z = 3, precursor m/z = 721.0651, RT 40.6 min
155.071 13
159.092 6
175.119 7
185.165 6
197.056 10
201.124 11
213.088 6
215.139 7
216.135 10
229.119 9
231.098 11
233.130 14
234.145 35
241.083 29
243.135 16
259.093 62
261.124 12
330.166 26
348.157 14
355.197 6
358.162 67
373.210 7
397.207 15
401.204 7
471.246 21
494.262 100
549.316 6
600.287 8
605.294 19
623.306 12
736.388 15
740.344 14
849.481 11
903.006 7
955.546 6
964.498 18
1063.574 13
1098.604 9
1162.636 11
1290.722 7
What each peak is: y2 +SK (234.145), y3 +Y (397.207), y4 +P (494.262), y5 +E (623.306), y6 +L (736.388), y7 +L (849.481), y8 +D (964.498), y9 +V (1063.574), y10 +V (1162.636), y11 +K (1290.722), b2 +[Formyl]-TE (259.093), b3 +V (358.162), b4 +L (471.246), b5 +E (600.287), b10 (1098.604), y2-H2O (216.135), y5-H2O (605.294), b2-H2O (241.083), b7-H2O (740.344), a2 (231.098), a3 (330.166), int EV-CO (201.124), int LE-CO (215.139), int EV (229.119), int PY-CO (233.130), int LE (243.135), int PY (261.124), int PYS (348.157), int LETG (401.204)
Sequences that fit:
  [Formyl]-TEVLETGIKVVDLLEPYSK: 90%
Formula: C98H161N21O33
Monoisotopic mass: 2160.1566 Da
Protein: ATP synthase subunit beta (atpD, A0A0K2G7Z8)
Location: 132-150
Measured neutral mass: 2160.173 Da
Order not fixed by the main ion series: T1-E2, T6-I8, S18-K19

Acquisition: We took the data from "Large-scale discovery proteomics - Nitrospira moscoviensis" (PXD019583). The sample was sourced from Nitrospira moscoviensis. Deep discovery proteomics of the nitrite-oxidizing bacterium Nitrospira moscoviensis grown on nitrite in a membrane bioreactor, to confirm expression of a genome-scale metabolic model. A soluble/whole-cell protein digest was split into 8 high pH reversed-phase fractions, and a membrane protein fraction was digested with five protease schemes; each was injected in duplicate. The sample: strain: M-1; genome: NZ_CP011801.1; material: cells; medium: NOB mineral salts medium with nitrite; setting: membrane bioreactor, steady state; extract: membrane protein fraction (DDM solubilised). Enzyme used for proteolysis: trypsin. Recorded on Q Exactive.